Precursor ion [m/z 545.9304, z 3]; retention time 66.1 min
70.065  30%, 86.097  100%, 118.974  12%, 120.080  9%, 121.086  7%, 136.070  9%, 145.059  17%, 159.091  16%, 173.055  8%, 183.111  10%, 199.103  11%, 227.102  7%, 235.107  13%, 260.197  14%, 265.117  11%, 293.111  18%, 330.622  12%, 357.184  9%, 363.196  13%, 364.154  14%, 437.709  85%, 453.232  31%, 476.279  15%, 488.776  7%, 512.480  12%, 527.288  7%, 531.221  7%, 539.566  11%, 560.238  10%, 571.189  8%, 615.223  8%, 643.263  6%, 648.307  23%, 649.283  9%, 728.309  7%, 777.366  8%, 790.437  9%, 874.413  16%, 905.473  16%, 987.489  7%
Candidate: GDLAYEIPEDASDLK
Match probability: 0.90
Other possibilities: none in contention
Molecular formula: C71H110N16O28 | Calculated monoisotopic mass: 1634.7675 Da | Precursor mass error: +1.1 ppm | Matched intensity: 56% | Backbone bonds with an ion: 6 of 14 | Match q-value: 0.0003 | Protein match: DUF4352 domain-containing protein (HFX_0588, I3R253)
Identified fragments:
70.065  immonium P
86.097  immonium L/I
145.059  a2
173.055  b2
227.102  PE internal
235.107  AY internal
260.197  y2
265.117  YE-CO internal
293.111  YE internal
357.184  b4
437.709  y8^2
615.223  PEDASD internal
649.283  b6
777.366  y7
874.413  y8
987.489  y9

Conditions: Derived from Haloferax mediterranei ATCC 33500. Recorded for this sample: strain: R-4 (ATCC 33500); material: membrane fraction (detergent micelles); genotype: wild type; treatment: anaerobic with 50 mM nitrate (denitrifying); time: 6 days anaerobic incubation; medium: 20% salt water with 0.5% yeast extract; extract: Triton X-100 solubilised membrane proteins; method: reversed-phase peptide LC, positive ESI QTOF, Auto MS/MS. Proteins were cut into peptides with trypsin. Fragmented using CID.